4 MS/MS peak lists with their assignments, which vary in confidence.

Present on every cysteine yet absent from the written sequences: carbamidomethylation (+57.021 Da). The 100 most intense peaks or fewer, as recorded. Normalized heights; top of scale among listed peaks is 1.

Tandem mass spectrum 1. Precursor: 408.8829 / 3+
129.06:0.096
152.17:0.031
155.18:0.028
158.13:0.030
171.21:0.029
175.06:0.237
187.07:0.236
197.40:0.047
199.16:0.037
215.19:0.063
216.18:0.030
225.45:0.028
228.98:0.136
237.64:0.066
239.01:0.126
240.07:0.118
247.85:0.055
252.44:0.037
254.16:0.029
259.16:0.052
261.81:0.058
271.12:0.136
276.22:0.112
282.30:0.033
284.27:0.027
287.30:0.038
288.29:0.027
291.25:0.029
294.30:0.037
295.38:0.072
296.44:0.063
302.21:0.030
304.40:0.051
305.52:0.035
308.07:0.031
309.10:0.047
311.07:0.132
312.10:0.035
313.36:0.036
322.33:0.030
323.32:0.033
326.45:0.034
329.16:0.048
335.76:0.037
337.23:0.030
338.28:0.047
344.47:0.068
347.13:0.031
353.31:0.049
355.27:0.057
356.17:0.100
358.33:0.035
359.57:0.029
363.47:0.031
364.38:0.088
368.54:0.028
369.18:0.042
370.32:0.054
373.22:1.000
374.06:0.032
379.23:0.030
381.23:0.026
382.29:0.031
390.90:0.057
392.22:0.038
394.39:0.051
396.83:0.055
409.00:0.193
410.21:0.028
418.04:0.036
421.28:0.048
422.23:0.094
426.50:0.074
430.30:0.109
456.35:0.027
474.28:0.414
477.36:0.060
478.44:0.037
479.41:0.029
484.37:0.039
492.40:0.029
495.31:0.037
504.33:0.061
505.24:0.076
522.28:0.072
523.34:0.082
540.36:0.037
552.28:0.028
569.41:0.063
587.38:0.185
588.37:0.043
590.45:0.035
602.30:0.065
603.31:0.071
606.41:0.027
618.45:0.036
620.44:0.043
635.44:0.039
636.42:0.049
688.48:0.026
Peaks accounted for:
  175.06 y(1)
  276.22 y(2)
  373.22 y(3)
  187.07 y(3)²⁺
  474.28 y(4)
  587.38 y(5)
  688.48 y(6)
  129.06 b(2)²⁺
  356.17 y(3)-NH3
  374.06 y(3) 13C
  588.37 y(5) 13C
Peptide call: QKS(+79.97)LTLTPTR 0.55; or QKSLT(+79.97)LTPTR 0.40
Too few site-determining ions to place the modification firmly.

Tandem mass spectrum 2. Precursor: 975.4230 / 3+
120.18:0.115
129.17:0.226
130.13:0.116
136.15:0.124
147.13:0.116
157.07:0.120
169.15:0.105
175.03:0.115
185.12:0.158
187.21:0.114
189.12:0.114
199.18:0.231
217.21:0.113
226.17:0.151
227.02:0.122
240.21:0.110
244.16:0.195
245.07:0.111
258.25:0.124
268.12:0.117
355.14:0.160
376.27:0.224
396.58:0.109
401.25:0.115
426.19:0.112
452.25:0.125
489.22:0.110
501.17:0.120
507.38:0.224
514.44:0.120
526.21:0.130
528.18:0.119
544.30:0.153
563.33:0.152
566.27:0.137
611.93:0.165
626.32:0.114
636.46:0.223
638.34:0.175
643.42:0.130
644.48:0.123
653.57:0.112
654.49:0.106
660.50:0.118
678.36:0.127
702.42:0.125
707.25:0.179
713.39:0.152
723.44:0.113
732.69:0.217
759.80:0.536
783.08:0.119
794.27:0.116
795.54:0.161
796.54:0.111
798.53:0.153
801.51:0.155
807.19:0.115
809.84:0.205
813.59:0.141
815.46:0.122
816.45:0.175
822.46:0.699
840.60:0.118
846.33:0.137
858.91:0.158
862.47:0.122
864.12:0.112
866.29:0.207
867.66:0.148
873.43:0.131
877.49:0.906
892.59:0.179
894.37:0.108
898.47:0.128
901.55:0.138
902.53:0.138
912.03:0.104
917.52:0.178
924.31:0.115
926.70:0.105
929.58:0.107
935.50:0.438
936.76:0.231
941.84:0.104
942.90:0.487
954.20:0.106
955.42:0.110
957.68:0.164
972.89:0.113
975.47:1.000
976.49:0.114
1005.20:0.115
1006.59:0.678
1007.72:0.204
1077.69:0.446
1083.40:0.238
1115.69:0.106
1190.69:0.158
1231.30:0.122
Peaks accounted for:
  147.13 y(1)
  376.27 y(3)
  507.38 y(4)
  636.46 y(5)
  822.46 y(7)
  935.50 y(8)
  1006.59 y(9)
  1077.69 y(10)
  1190.69 y(11)
  653.57 y(12)²⁺
  217.21 b(2)
  401.25 b(4)
  894.37 b(9)
  129.17 y(1)-H2O
  258.25 y(2)-NH3
  917.52 y(8)-H2O
  199.18 b(2)-H2O
  942.90 precursor-H3PO4³⁺
  1007.72 y(9) 13C
Peptide call: SEPSSPDHGSST(+79.97)IEQDLAALDAEMTQK 0.35; or SEPSSPDHGS(+79.97)STIEQDLAALDAEMTQK 0.30; or SEPSSPDHGSS(+79.97)TIEQDLAALDAEMTQK 0.20; or SEPSS(+79.97)PDHGSSTIEQDLAALDAEMTQK 0.10
Too few site-determining ions to place the modification firmly.

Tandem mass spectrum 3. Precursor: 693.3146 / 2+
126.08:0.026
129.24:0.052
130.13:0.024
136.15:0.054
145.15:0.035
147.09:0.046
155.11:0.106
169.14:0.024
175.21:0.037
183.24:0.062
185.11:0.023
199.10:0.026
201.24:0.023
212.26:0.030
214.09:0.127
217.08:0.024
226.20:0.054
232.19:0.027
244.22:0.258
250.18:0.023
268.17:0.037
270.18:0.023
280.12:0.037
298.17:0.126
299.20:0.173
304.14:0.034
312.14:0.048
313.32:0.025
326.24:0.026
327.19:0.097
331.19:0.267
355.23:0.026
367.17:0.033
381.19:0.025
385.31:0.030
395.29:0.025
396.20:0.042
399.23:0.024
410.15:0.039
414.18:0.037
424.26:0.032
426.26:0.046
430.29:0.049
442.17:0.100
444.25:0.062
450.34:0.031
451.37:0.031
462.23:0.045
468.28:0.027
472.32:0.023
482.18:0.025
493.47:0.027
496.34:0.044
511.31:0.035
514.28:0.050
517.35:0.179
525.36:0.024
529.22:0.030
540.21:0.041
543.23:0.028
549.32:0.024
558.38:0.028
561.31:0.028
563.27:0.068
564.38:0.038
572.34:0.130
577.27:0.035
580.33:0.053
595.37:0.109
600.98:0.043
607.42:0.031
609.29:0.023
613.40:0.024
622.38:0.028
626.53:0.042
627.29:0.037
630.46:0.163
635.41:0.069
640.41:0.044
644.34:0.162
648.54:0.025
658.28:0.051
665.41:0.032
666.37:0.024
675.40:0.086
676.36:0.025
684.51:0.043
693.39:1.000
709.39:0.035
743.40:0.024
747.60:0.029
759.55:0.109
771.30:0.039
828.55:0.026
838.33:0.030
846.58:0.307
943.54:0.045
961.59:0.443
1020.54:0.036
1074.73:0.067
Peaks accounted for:
  147.09 y(1)
  244.22 y(2)
  331.19 y(3)
  430.29 y(4)
  517.35 y(5)
  630.46 y(6)
  759.55 y(7)
  846.58 y(8)
  961.59 y(9)
  1074.73 y(10)
  145.15 b(2)
  312.14 b(3)
  540.21 b(5)
  129.24 y(1)-H2O
  226.20 y(2)-H2O
  613.40 y(6)-NH3
  828.55 y(8)-H2O
  943.54 y(9)-H2O
  572.34 y(11)-H3PO4²⁺
  600.98 y(12)-H3PO4²⁺
  214.09 b(3)-H3PO4
  327.19 b(4)-H3PO4
  529.22 b(6)-H3PO4
  609.29 b(6)-H2O
  658.28 b(7)-H3PO4
  644.34 precursor-H3PO4²⁺
  684.51 precursor-H2O²⁺
Peptide call: SGS(+79.97)LDSELSVSPK 0.95
Calculated monoisotopic mass: 1384.6123 Da
Precursor error: +1.7 ppm
Matched intensity: 43%

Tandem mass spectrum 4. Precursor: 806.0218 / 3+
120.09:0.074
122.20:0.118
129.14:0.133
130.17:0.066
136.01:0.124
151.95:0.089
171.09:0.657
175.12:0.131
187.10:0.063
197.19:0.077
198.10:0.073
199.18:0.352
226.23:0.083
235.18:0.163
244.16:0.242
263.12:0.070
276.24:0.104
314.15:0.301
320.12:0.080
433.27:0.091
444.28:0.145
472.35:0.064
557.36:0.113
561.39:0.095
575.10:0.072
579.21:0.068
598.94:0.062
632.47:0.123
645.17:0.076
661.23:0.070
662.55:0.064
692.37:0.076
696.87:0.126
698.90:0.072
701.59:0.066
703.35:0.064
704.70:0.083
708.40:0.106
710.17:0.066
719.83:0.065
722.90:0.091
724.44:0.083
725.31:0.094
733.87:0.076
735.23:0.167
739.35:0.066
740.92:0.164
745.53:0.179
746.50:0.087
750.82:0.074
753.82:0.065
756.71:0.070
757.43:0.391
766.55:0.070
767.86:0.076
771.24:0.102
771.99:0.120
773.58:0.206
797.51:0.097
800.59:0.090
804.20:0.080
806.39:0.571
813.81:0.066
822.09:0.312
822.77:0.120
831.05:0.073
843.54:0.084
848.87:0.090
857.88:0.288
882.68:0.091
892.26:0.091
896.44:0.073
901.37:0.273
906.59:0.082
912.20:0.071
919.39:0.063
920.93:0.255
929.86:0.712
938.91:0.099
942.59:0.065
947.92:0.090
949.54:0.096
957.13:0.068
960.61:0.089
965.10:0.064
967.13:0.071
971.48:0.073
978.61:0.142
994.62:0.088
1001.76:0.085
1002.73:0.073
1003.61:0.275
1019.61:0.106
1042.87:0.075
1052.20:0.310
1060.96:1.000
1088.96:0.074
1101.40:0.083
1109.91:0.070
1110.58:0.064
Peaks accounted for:
  175.12 y(1)
  276.24 y(2)
  843.54 y(7)
  906.59 y(15)²⁺
  1052.20 y(18)²⁺
  199.18 b(2)
  314.15 b(3)
  831.05 b(15)²⁺
  444.28 y(4)-H3PO4
  557.36 y(5)-H3PO4
  745.53 y(7)-H3PO4
  1019.61 y(9)-H3PO4
  632.47 y(11)-H3PO4²⁺
  1060.96 y(19)-H3PO4²⁺
  171.09 a(2)
  433.27 a(4)
  822.09 y(14)-H3PO4²⁺ or b(15)-H2O²⁺
  978.61 y(17)²⁺ or b(18)-H2O²⁺
  773.58 precursor-H3PO4³⁺
  120.09 immonium F
  136.01 immonium Y
  746.50 y(7)-H3PO4 13C
Peptide call: VVDFGSATYDDEHHSTLVS(+79.97)TR 0.80; or VVDFGSATYDDEHHSTLVST(+79.97)R 0.10
Too few site-determining ions to place the modification firmly.

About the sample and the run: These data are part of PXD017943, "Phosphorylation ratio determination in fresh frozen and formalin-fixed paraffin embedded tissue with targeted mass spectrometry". The specimen is from Homo sapiens. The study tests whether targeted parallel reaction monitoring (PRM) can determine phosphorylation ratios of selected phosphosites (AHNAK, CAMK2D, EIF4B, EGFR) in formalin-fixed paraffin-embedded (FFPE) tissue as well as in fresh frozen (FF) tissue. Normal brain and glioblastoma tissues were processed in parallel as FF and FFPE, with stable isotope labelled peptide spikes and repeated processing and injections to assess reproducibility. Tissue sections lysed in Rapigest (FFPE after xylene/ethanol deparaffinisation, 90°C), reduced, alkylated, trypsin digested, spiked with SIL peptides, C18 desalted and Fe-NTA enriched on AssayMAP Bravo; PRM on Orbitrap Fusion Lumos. These spectra were measured on Orbitrap Fusion Lumos. Expect fragment mass errors of up to 0.5 m/z.